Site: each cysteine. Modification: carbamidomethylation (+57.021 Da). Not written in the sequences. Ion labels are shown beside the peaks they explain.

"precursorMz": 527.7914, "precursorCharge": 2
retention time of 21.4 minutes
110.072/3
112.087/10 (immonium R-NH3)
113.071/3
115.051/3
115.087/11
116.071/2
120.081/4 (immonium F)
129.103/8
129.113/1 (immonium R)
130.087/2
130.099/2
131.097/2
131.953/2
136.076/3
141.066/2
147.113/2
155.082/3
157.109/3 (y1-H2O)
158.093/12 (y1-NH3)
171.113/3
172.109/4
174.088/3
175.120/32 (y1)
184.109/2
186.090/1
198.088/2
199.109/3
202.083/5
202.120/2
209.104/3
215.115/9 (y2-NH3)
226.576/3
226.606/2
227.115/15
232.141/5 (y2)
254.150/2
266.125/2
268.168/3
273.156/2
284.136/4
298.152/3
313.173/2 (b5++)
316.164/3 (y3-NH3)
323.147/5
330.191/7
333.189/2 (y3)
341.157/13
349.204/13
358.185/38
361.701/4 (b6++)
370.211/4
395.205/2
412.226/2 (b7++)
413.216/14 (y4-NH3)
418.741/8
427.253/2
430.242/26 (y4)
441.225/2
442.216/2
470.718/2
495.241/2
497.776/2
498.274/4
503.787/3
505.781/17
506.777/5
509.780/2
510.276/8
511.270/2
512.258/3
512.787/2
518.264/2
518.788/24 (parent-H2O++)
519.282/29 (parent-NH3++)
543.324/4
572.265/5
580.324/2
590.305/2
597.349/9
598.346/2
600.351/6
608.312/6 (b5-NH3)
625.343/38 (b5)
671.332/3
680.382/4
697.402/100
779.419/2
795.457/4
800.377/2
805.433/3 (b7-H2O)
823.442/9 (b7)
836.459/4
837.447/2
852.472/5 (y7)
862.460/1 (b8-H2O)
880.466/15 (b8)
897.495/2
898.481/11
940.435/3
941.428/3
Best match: TTFKFPTGR
Certainty: near certain
Modifications: none
Theoretical neutral mass: 1053.5607 Da
Error: +7.1 ppm
Share of listed intensity explained: 37%
Bond coverage: 5 of 8
Residues whose order the peaks leave open: F3-F5

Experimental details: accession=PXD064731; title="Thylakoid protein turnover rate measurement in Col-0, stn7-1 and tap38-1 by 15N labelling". Organism of origin: Arabidopsis thaliana. Peptides were produced with trypsin as the protease. Acquired on Orbitrap Exploris 240 with HCD.